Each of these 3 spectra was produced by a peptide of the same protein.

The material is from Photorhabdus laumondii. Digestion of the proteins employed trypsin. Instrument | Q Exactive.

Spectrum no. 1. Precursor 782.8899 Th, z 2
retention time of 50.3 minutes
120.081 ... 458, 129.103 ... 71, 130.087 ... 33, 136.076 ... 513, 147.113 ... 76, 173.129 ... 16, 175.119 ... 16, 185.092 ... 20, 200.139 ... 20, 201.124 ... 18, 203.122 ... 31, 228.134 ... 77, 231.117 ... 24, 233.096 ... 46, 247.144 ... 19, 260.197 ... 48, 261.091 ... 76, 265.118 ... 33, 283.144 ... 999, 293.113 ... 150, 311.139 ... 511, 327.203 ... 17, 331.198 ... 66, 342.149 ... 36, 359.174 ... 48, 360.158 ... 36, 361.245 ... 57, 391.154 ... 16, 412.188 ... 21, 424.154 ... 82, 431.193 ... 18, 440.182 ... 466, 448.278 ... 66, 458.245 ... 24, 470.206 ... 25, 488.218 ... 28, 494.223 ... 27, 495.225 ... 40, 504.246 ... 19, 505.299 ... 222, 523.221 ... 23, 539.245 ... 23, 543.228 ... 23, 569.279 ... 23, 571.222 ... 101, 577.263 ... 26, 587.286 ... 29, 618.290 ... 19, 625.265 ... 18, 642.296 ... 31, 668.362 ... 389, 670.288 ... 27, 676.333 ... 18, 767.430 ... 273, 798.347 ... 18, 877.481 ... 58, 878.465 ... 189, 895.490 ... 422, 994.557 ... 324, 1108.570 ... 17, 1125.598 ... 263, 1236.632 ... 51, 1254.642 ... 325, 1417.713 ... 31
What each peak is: y1 +K at 147.113; y2 +L at 260.197; y3 +T at 361.245; y4 +S at 448.278; y5 +G at 505.299; y6 +Y at 668.362; y7 +V at 767.430; y8 +Q at 895.490; y9 +V at 994.557; y10 +M at 1125.598; y11 +E at 1254.642; y12 +Y at 1417.713; b2 +FY at 311.139; b3 +E at 440.182; b4 +M at 571.222; b5 +V at 670.288; b6 +Q at 798.347; y1-H2O at 129.103; y1-NH3 at 130.087; y8-H2O at 877.481; y8-NH3 at 878.465; y10-NH3 at 1108.570; y11-H2O at 1236.632; a2 at 283.144; a3 at 412.188; a4 at 543.228; a5 at 642.296; internal VQ-CO at 200.139; internal MV-CO at 203.122; internal VQ at 228.134; internal MV at 231.117; internal EM-CO at 233.096; internal EM at 261.091; internal YE-CO at 265.118; internal YE at 293.113; internal VQV at 327.203; internal EMV-H2O at 342.149; internal MVQ at 359.174; internal EMV at 360.158; internal YEM at 424.154; internal MVQV at 458.245; internal EMVQ at 488.218; internal YEMV at 523.221; imm F at 120.081; imm Y at 136.076
ID: FYEMVQVYGSTLK
Probability correct: 99%

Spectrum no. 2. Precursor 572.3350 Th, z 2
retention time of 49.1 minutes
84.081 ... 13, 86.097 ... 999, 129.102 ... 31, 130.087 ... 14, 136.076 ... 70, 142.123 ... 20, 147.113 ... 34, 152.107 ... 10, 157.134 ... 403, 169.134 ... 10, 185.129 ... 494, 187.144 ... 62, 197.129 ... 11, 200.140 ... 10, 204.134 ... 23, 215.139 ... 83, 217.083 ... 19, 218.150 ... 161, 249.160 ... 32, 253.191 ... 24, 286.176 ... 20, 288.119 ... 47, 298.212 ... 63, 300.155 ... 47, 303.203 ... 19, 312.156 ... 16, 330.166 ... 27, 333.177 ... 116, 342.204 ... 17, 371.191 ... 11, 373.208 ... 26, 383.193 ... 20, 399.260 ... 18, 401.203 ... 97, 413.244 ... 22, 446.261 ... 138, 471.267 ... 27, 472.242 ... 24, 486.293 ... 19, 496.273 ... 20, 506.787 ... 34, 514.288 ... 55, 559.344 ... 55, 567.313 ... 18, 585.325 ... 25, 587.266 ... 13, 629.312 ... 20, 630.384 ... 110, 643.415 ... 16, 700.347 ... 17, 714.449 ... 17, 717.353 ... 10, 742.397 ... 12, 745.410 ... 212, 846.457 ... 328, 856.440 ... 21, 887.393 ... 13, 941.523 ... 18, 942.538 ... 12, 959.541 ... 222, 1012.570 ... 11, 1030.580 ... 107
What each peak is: y1 +K at 147.113; y2 +A at 218.150; y3 +D at 333.177; y4 +I at 446.261; y5 +I at 559.344; y6 +A at 630.384; y7 +D at 745.410; y7 2+ at 373.208; y8 +T at 846.457; y9 +L at 959.541; y10 +A at 1030.580; b2 +LA at 185.129; b3 +L at 298.212; b4 +T at 399.260; b5 +D at 514.288; b6 +A at 585.325; y1-H2O at 129.102; y1-NH3 at 130.087; y2-H2O at 200.140; y9-H2O at 941.523; y9-H2O 2+ at 471.267; y10-H2O at 1012.570; y10-H2O 2+ at 506.787; b5-H2O at 496.273; b6-H2O at 567.313; a2 at 157.134; a5 at 486.293; internal LT-CO at 187.144; internal LT-H2O at 197.129; internal LT at 215.139; internal TD at 217.083; internal ALT at 286.176; internal TDA at 288.119; internal DAI at 300.155; internal LTD-H2O at 312.156; internal LTD at 330.166; internal IID at 342.204; internal ALTD at 401.203; internal DAII at 413.244; imm K-NH3 at 84.081; imm L/I at 86.097; y9-H2O isotope at 942.538
ID: LALTDAIIDAK
Probability correct: 99%

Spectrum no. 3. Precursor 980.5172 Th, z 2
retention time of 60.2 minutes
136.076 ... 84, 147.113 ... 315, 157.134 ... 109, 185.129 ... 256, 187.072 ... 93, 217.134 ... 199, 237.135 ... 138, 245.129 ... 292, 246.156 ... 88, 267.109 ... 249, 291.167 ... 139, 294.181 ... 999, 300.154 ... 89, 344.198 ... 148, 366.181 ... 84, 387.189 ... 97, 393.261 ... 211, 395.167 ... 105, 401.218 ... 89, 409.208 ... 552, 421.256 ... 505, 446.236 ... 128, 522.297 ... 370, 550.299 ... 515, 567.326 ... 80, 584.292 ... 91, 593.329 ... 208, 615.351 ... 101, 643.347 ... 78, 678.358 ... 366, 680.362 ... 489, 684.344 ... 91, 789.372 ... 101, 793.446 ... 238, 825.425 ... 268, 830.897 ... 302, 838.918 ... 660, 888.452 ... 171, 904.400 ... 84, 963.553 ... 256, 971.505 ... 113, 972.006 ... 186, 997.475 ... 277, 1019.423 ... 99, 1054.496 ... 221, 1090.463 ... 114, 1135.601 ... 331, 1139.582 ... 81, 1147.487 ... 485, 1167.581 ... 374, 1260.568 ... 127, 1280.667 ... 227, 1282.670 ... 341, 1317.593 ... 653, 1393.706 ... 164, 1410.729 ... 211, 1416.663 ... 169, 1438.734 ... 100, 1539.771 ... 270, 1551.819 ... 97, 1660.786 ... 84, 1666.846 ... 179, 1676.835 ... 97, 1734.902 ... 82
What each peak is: y1 +K at 147.113; y2 +F at 294.181; y3 +D at 409.208; y4 +I at 522.297; y5 +A at 593.329; y6 +S at 680.362; y7 +I at 793.446; y9 +GI at 963.553; y11 +GD at 1135.601; y12 +F at 1282.670; y13 +Q at 1410.729; y14 +E at 1539.771; y15 +H at 1676.835; y15 2+ at 838.918; y16 2+ +V at 888.452; b2 +AL at 185.129; b4 +VH at 421.256; b5 +E at 550.299; b6 +Q at 678.358; b7 +F at 825.425; b9 +GD at 997.475; b10 +G at 1054.496; b11 +I at 1167.581; b11 2+ at 584.292; b12 +I at 1280.667; b14 +SA at 1438.734; b15 +I at 1551.819; b16 +D at 1666.846; y13-NH3 at 1393.706; a2 at 157.134; a4 at 393.261; a11 at 1139.582; precursor-H2O 2+ at 971.505; precursor-NH3 2+ at 972.006; internal VH at 237.135; internal HE at 267.109; internal AID at 300.154; internal VHE at 366.181; internal SAID at 387.189; internal HEQ at 395.167
ID: ALVHEQFGDGIISAIDFK
Probability correct: 99%

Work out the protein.
Cyanate hydratase (cynS, Q7NA33).

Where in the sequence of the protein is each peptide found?
LALTDAIIDAK (12-22), FYEMVQVYGSTLK (97-109), ALVHEQFGDGIISAIDFK (110-127).

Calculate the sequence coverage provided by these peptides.
42 of 156 amino acid residues (27%).